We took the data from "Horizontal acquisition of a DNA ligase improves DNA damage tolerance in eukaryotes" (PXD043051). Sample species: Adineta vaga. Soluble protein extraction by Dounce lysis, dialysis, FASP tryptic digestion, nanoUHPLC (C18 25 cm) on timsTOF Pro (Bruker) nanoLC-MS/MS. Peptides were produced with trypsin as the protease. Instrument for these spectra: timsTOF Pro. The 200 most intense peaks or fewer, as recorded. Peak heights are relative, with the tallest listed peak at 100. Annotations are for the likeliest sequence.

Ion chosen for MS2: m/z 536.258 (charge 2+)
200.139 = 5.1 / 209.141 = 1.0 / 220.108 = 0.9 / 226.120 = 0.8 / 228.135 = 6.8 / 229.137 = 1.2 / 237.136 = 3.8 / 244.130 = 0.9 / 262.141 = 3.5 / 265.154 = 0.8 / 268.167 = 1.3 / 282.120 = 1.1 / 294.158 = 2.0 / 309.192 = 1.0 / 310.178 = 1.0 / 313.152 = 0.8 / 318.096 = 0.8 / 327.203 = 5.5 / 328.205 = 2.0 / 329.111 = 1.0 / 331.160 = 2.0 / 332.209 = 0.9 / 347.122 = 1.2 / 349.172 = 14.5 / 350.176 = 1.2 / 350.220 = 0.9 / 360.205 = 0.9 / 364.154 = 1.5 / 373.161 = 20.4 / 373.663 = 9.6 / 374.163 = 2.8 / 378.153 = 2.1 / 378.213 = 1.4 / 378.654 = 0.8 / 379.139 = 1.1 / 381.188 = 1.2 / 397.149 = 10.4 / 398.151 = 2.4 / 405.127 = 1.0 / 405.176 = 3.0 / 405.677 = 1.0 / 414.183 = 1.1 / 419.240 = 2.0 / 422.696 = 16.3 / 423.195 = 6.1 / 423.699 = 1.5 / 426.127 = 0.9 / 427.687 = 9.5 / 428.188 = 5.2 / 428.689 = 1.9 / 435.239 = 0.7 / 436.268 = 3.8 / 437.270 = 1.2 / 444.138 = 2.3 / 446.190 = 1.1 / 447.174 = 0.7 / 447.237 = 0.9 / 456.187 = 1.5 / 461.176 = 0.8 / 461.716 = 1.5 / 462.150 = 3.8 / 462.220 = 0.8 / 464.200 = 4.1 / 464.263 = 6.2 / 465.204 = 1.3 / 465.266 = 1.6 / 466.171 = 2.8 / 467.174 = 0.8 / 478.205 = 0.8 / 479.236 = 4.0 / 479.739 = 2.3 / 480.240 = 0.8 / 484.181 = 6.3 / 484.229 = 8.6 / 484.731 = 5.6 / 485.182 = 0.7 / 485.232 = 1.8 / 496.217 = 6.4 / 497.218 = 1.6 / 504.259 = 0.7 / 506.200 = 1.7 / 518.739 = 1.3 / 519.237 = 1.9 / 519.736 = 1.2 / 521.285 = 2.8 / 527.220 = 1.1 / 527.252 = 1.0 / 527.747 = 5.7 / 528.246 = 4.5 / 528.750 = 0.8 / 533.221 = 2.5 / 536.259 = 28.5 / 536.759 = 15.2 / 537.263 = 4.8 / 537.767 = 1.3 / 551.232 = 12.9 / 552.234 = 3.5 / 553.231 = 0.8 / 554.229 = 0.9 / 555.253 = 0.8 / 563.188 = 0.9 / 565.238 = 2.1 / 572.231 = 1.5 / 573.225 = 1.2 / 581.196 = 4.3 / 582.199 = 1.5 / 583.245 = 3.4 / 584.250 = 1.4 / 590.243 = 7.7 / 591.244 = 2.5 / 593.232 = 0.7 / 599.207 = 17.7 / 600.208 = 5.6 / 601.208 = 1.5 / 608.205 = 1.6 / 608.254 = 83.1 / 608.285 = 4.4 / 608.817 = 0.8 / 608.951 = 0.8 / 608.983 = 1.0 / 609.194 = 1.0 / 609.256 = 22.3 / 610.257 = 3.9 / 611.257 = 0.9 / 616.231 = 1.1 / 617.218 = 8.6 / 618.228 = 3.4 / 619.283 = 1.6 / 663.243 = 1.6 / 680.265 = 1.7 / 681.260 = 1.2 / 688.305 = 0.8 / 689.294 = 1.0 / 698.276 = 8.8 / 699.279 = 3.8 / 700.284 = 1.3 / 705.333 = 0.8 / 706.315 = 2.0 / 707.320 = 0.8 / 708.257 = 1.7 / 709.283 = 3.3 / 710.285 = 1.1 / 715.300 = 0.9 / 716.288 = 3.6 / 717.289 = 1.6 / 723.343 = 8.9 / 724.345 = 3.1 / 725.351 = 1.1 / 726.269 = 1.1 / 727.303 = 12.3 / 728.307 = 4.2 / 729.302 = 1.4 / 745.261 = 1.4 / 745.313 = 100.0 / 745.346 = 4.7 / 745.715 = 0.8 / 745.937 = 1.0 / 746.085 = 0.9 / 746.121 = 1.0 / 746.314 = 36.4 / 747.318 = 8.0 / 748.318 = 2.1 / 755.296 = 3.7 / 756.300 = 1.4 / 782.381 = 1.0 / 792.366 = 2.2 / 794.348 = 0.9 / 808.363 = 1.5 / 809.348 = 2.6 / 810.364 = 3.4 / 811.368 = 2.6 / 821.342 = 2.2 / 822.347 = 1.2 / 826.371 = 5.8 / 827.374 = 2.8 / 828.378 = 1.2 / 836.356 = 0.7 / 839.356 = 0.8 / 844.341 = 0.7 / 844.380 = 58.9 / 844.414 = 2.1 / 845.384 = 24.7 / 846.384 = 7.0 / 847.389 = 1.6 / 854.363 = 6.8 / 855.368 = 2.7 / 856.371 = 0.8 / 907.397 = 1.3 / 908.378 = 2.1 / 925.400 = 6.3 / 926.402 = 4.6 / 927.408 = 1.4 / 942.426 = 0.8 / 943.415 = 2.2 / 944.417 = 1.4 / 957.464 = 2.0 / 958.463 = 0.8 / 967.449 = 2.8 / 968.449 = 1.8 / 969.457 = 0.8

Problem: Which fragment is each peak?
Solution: 262.14: y2; 349.17: y3; 464.20: y4; 551.23: y5; 608.25: y6; 745.31: y7; 373.16: y7(2+); 844.38: y8; 422.70: y8(2+); 957.46: y9; 479.24: y9(2+); 228.14: b2; 327.20: b3; 464.26: b4; 521.29: b5; 723.34: b7; 925.40: b9; 244.13: y2-18; 331.16: y3-18; 446.19: y4-18; 447.17: y4-17; 533.22: y5-18; 590.24: y6-18; 727.30: y7-18; 364.15: y7-18(2+); 826.37: y8-18; 414.18: y8-17(2+); 309.19: b3-18; 310.18: b3-17; 447.24: b4-17; 504.26: b5-17; 705.33: b7-18; 706.32: b7-17; 792.37: b8-18; 907.40: b9-18; 908.38: b9-17; 200.14: a2; 436.27: a4; 527.25: prec-18(2+); 527.75: prec-17(2+); 536.26: prec(2+); 209.14: int(VH-28); 237.14: int(VH); 282.12: int(HGS); 294.16: int(VHG); 318.10: int(DSD); 347.12: int(GSDS); 350.22: int(IVH); 381.19: int(VHGS); 397.15: int(HGSD); 405.13: int(SDSD); 229.14: b2 iso1; 328.21: b3 iso1; 350.18: y3 iso1; 373.66: y7(2+) iso1; 374.16: y7(2+) iso2; 398.15: int(HGSD) iso1; 423.20: y8(2+) iso1; 423.70: y8(2+) iso2; 437.27: a4 iso1; 465.20: y4 iso1; 465.27: b4 iso1; 479.74: y9(2+) iso1; 480.24: y9(2+) iso2; 528.25: prec-17(2+) iso1; 528.75: prec-17(2+) iso2; 536.76: prec(2+) iso1; 537.26: prec(2+) iso2; 537.77: prec(2+) iso3; 552.23: y5 iso1; 591.24: y6-18 iso1; 707.32: b7-17 iso1; 724.35: b7 iso1; 725.35: b7 iso2; 728.31: y7-18 iso1; 827.37: y8-18 iso1; 828.38: y8-18 iso2; 845.38: y8 iso1; 846.38: y8 iso2; 847.39: y8 iso3; 926.40: b9 iso1; 927.41: b9 iso2; 958.46: y9 iso1

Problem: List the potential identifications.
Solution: NIVHGSDSDK, very strong, 99%

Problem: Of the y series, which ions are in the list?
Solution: y2, y3, y4, y5, y6, y7, y8 and y9.

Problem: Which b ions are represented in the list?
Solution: b2, b3, b4, b5, b7 and b9.